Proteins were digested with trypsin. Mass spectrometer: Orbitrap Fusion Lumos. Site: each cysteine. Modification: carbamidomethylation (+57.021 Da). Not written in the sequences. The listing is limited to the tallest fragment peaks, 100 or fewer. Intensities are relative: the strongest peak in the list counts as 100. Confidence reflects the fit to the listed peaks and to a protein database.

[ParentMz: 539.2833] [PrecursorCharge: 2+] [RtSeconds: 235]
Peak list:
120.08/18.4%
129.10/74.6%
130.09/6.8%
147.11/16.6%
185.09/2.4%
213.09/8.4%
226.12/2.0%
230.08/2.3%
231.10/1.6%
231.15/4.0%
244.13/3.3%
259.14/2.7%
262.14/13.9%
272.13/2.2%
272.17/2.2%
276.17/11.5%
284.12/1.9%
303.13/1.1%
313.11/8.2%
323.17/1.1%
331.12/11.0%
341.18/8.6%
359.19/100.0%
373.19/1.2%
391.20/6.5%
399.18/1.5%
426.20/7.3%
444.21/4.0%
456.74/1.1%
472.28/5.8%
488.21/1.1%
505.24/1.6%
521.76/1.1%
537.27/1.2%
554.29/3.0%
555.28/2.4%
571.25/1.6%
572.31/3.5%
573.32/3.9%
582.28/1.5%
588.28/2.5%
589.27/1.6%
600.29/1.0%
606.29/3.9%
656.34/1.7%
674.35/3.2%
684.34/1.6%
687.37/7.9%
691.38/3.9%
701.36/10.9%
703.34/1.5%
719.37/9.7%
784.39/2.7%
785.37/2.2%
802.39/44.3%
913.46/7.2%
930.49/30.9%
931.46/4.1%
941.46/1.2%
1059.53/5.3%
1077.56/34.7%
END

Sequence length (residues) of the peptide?
It contains 9 residues.

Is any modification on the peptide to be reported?
No, none.

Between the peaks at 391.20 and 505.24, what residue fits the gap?
A gap of 114.04 fits asparagine (N), residue mass 114.04.

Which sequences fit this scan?
FKDNTIPDK
How sure: 99%

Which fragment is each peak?
mz,ion
147.11,y1
262.14,y2
359.19,y3
472.28,y4
573.32,y5
687.37,y6
802.39,y7
930.49,y8
276.17,b2
391.20,b3
505.24,b4
606.29,b5
719.37,b6
129.10,y1-H2O
130.09,y1-NH3
244.13,y2-H2O
341.18,y3-H2O
784.39,y7-H2O
785.37,y7-NH3
913.46,y8-NH3
456.74,y8-H2O^2
259.14,b2-NH3
373.19,b3-H2O
488.21,b4-NH3
588.28,b5-H2O
701.36,b6-H2O
691.38,a6
1077.56,parent
185.09,internal PD-CO
213.09,internal PD
230.08,internal DN
313.11,internal DNT-H2O
331.12,internal DNT
444.21,internal DNTI
120.08,imm(F)

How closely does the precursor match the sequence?
The theoretical m/z is 539.2824, which gives an error of +1.7 ppm.

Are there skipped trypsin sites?
Uncut after K2; total 1.